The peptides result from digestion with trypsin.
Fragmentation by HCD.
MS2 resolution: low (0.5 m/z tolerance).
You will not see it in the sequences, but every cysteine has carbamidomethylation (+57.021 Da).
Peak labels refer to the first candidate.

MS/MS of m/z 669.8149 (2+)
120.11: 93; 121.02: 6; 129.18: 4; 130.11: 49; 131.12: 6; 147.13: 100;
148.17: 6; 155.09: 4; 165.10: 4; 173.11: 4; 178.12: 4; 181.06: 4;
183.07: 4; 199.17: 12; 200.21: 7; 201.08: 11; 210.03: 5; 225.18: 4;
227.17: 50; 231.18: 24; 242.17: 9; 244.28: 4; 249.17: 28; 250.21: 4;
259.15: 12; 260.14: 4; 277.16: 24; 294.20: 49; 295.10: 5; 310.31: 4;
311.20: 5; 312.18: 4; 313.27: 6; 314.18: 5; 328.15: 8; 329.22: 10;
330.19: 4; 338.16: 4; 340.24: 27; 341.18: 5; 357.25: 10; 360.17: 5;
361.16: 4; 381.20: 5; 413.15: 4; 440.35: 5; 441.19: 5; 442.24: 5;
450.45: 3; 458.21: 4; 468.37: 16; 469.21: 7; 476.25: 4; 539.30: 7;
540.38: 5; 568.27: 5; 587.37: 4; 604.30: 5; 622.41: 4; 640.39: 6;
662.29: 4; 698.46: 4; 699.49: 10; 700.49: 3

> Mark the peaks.
y1 +Q: 147.13
y2 +F: 294.20
y5 +QAE: 622.41
b2 +EF: 277.16
y1-NH3: 130.11
y4-H2O: 476.25
b2-H2O: 259.15
b3-H2O: 360.17
b6-H2O: 699.49
a2: 249.17
immonium F: 120.11
b6-H2O isotope: 700.49

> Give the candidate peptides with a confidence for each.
{"EFTPELQAEFQ": "95%"}

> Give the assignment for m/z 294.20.
At m/z 294.20 the ion is y2, which denotes the last 2 residues (FQ), charge 1+.

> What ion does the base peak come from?
The ion y1 accounts for m/z 147.13: the last residue (Q), charge 1+.